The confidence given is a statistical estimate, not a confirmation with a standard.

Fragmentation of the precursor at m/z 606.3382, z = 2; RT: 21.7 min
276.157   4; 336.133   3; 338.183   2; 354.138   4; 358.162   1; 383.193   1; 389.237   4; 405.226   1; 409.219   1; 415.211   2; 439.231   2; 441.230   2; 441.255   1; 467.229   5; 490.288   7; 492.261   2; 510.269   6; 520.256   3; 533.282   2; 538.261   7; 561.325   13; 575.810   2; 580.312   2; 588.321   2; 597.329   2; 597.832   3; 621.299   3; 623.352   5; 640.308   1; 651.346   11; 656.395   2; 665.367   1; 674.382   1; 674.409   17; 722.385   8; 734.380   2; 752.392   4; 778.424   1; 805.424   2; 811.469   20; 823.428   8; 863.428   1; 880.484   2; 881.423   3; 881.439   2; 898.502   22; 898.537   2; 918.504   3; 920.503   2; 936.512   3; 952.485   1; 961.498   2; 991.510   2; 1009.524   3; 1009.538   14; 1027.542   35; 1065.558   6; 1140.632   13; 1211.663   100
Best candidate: AIESHLATLEK (confident)
PTMs: none | Bonds covered: 10 of 10 | From protein: DUF465 domain-containing protein (BruAb1_1726, Q57BE0) | Species: Brucella abortus | Precursor neutral mass: 1210.662 Da | Stretches of unproven order: none
Fragment annotation: 276.157: y2, 336.133: internal ESH-H2O, 338.183: internal SHL, 354.138: internal ESH, 383.193: b4-H2O, 389.237: y3, 409.219: internal SHLA, 467.229: internal IESH, 490.288: y4, 510.269: a5, 520.256: b5-H2O, 533.282: b10^2+, 538.261: b5, 561.325: y5, 597.329: prec-H2O^2+, 597.832: prec-H2O^2+ iso1, 623.352: a6, 651.346: b6, 656.395: y6-H2O, 674.409: y6, 722.385: b7, 805.424: b8-H2O, 811.469: y7, 823.428: b8, 880.484: y8-H2O, 898.502: y8, 918.504: b9-H2O, 936.512: b9, 1009.524: y9-H2O, 1027.542: y9, 1065.558: b10, 1140.632: y10, 1211.663: prec

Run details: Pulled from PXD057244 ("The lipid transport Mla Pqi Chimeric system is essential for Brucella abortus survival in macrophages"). In terms of species, the sample is from Brucella abortus. Protein digestion was performed with trypsin. MS used: timsTOF Pro.